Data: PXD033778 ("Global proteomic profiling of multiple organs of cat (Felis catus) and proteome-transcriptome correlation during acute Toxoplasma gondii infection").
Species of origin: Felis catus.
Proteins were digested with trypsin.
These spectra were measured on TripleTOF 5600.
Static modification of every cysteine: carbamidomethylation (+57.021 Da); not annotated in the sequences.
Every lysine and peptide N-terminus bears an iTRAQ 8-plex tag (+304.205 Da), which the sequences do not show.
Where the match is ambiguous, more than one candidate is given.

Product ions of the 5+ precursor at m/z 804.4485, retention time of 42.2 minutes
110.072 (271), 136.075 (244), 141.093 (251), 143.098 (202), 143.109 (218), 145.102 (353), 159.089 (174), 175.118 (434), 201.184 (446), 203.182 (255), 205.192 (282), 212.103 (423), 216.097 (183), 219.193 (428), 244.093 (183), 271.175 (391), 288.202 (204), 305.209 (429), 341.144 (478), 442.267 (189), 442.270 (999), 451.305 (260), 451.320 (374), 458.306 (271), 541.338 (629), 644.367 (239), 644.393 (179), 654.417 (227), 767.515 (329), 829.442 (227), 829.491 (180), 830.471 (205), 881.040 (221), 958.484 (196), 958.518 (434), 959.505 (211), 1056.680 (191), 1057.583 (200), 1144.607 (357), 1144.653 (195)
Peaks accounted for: {"H immonium": 110.072, "W immonium": 159.089, "y1+": 175.118, "internal PN": 212.103, "internal SQ": 216.097, "internal NE": 244.093, "b2++": 271.175, "y2+": 288.202, "internal PNE": 341.144, "b1+": 442.270, "y4+": 458.306, "b2+": 541.338, "y5+": 644.393, "b3+": 654.417, "b4+": 767.515, "b10++": 881.040, "y8+": 958.518, "y17++": 959.505, "y9+": 1057.583, "y10+": 1144.607}
Best hit: HVILGTQQFKPNEFASQINLSVENAWGILR [90%]
PTMs: only the fixed ones | Formula: C169[13C]14H289N49[15N]2O50 | Precursor error: +0.3 ppm | Backbone bonds with an ion: 13 of 29 | Protein match: Eukaryotic translation initiation factor 3 subunit D (EIF3D, A0ABI8AAD7) | Order not shown by the fragments: G5-K10, P11-E13, F14-L20, E23-A25, G27-I28